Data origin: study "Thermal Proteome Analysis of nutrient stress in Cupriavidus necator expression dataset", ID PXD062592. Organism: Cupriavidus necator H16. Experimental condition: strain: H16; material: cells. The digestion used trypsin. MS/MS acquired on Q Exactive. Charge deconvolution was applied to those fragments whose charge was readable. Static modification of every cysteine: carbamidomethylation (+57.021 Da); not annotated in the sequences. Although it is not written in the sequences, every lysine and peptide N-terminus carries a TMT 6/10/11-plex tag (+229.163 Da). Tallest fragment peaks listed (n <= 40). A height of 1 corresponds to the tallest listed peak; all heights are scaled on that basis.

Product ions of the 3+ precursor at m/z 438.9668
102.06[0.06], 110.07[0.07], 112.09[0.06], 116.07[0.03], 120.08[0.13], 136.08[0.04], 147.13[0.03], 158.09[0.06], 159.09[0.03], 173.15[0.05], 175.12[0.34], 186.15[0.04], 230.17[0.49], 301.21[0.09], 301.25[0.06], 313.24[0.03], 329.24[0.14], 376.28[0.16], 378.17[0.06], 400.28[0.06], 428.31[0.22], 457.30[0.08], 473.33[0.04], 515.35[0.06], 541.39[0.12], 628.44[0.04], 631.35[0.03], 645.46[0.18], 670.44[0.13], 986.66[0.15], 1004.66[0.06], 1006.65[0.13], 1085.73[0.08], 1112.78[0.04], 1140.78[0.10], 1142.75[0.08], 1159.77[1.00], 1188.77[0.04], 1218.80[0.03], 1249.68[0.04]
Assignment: VVIELKR (confidence 0.98)
Precursor mass error: -1.1 ppm
From protein: DNA gyrase subunit A (gyrA, Q0KDI5)
Species: Cupriavidus necator
Observed mass: 1313.879 Da
Peak identities: 102.06 -> E immonium; 112.09 -> R-NH3 immonium; 158.09 -> y1-NH3; 175.12 -> y1; 230.17 -> intact tag; 301.25 -> a1; 329.24 -> b1; 428.31 -> b2; 515.35 -> y2-NH3; 541.39 -> b3; 628.44 -> y3-NH3; 645.46 -> y3; 670.44 -> b4; 986.66 -> y6; 1112.78 -> a6; 1140.78 -> b6